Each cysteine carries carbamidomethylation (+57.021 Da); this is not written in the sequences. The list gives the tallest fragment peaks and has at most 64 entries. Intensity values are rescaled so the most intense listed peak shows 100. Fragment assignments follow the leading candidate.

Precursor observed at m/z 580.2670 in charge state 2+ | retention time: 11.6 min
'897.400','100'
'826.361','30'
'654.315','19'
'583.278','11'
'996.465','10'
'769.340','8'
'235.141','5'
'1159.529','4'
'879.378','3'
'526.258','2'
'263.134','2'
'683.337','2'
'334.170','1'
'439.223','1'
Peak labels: 439.22 -> y3, 526.26 -> y4, 583.28 -> y5, 654.32 -> y6, 769.34 -> y7, 826.36 -> y8, 897.40 -> y9, 996.47 -> y10, 263.13 -> b2, 334.17 -> b3, 879.38 -> y9-H2O, 235.14 -> a2, 1159.53 -> precursor
Candidate: YVAGDAGSYTR - secure
Modifications: none; Calculated mass: 1158.5306 Da; Mass error: -9.6 ppm; Share of listed intensity explained: 99%; Backbone bonds with an ion: 8 of 10; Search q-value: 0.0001; Protein: FAD/NAD(P)-binding domain-containing protein (PDIGIT_LOCUS12401, A0A9W4UP32); Position in protein: 302-312; Organism: Periconia digitata; Precursor neutral mass: 1158.519 Da; Termini: one end was not made by the enzyme; Stretches of unproven order: Y9-R11

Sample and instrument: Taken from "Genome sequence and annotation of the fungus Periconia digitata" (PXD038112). Sample source (organism): Periconia digitata. Recorded for this sample: strain: Y3 (CNCM I-4278); material: mycelium. The enzyme used for digestion was trypsin. Instrument = timsTOF Pro.